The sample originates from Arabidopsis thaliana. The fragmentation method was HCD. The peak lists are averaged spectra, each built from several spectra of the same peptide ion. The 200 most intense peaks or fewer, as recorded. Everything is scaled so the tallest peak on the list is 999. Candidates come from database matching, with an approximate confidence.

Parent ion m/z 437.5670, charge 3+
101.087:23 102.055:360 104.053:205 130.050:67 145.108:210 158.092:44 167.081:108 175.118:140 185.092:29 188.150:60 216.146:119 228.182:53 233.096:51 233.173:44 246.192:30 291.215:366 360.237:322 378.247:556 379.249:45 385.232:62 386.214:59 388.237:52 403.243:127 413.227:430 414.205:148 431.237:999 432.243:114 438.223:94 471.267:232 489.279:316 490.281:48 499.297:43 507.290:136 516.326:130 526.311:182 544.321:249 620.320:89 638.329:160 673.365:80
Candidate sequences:
1. [iTRAQ4plex]-ATNLEMESK[iTRAQ4plex], probability 99%
Mods: an iTRAQ 4-plex tag on the N-terminus and an iTRAQ 4-plex tag on K9; Elemental formula: C49[13C]6H95N13[15N]2O19S; Calculated mass: 1309.6791 Da; Backbone bonds with an ion: 7 of 8; Taxon: Arabidopsis thaliana; Order not shown by the fragments: T2-N3
Fragment ions: 431.24 b3 | 378.25 y2 | 413.23 b3-18 | 291.22 y1 | 102.06 immonium E | 360.24 y2-18 | 489.28 y3-18 | 544.32 b4 | 145.11 tag ion | 104.05 immonium M | 526.31 b4-18 | 638.33 y4 | 507.29 y3 | 516.33 a4 | 403.24 a3 | 216.15 b1 | 432.24 b3 M+1 | 620.32 y4-18 | 673.37 b5 | 188.15 a1 | 490.28 y3-18 M+1 | 379.25 y2 M+1